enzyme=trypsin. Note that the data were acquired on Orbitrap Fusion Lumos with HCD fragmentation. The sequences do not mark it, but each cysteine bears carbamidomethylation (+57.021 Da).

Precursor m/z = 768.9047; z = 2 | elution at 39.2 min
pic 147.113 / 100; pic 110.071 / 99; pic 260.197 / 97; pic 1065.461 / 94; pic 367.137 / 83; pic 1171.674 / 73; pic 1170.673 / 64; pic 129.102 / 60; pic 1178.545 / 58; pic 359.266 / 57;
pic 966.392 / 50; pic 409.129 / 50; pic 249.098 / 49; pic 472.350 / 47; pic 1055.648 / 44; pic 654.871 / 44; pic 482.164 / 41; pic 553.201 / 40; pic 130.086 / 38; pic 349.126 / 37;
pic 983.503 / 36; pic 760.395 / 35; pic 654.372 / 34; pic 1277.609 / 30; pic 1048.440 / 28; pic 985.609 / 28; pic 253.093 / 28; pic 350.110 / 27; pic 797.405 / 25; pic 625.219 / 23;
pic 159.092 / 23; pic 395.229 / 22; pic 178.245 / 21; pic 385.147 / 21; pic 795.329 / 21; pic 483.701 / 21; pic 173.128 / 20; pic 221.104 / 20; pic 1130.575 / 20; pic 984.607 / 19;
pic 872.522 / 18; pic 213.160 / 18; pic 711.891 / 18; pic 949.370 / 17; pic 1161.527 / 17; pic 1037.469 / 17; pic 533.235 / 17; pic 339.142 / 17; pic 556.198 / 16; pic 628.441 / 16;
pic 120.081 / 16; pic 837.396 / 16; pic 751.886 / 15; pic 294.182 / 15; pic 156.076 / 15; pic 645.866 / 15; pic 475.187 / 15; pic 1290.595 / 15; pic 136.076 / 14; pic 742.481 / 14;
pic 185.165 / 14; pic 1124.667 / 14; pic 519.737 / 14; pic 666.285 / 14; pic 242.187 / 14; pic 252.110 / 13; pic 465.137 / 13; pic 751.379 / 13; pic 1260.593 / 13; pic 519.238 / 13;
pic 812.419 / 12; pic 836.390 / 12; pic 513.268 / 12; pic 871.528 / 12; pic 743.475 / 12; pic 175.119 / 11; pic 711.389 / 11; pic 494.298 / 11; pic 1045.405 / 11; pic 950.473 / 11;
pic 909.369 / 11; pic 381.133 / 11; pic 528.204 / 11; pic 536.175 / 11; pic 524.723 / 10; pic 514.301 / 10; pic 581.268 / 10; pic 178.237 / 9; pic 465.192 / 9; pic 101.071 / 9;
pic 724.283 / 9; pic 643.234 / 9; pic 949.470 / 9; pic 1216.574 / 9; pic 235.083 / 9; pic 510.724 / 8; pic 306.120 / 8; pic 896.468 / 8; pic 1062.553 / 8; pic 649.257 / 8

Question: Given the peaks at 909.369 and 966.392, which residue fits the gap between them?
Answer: Observed 57.023, residue mass 57.021, matched to glycine (G).

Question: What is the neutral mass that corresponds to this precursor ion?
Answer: 1535.795 Da, i.e. (m/z − 1.00728) × 2.

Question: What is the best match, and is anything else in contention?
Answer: DNHN[+0.9840]ALENGVIVLK, 99%

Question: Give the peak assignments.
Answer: immonium H at 110.071, y1-H2O at 129.102, y1-NH3 at 130.086, y1 at 147.113, internal VI-CO at 185.165, internal VI at 213.160, y2-H2O at 242.187, internal NH at 252.110, internal HN[+0.9840] at 253.093, y2 at 260.197, a3 at 339.142, b3-H2O at 349.126, b3-NH3 at 350.110, y3 at 359.266, b3 at 367.137, b4-NH3 at 465.137, y4 at 472.350, b9-NH3 2+ at 475.187, b4 at 482.164, b9 2+ at 483.701, b10-NH3 2+ at 524.723, b10 2+ at 533.235, b5-NH3 at 536.175, b5 at 553.201, b11-NH3 2+ at 581.268, y6 at 628.441, b6-NH3 at 649.257, y12 2+ at 654.372, y12 2+ iso1 at 654.871, b6 at 666.285, y13 2+ at 711.389, y13 2+ iso1 at 711.891, y7 at 742.481, parent-NH3 2+ at 760.395, b7 at 795.329, y8 at 871.528, b8 at 909.369, b9-NH3 at 949.370, b9 at 966.392, y9 at 984.607, a10 at 1037.469, b10-NH3 at 1048.440, y10 at 1055.648, b10 at 1065.461, b11-NH3 at 1161.527, y11 at 1170.673, y11 iso1 at 1171.674, b11 at 1178.545, b12-NH3 at 1260.593, b12 at 1277.609